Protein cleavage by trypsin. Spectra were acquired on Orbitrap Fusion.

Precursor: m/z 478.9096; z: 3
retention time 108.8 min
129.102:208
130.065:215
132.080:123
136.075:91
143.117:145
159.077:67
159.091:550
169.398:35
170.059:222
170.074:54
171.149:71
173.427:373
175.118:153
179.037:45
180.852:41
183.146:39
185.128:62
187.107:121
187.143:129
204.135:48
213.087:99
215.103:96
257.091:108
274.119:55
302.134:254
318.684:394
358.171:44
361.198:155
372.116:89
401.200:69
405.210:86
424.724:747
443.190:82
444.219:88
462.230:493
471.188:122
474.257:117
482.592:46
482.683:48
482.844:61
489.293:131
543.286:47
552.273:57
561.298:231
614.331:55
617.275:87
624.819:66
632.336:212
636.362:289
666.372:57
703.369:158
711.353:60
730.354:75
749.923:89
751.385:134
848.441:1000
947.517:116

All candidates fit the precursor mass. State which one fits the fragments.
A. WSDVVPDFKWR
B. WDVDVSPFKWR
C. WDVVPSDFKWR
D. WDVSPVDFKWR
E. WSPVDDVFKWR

The answer is A. Matching b and y ions: 12 for A, 6 for B, 7 for C, 9 for D and 7 for E.

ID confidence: 0.99
Labelled peaks: {"159.091": "W immonium", "175.118": "y1", "187.107": "DV-CO internal", "213.087": "PD internal", "215.103": "DV internal", "274.119": "b2", "302.134": "SDV internal", "318.684": "y4^2", "361.198": "y2", "401.200": "SDVV internal", "424.724": "y6^2", "474.257": "y7^2", "489.293": "y3", "624.819": "y10^2", "636.362": "y4", "751.385": "y5", "848.441": "y6", "947.517": "y7"}
Looks chimeric with: ASAEAWLAAVGTER (3+, m/z 477.91): b2 159.077, y3 405.210, y4 462.230, y5 561.298, y6 632.336, y7 703.369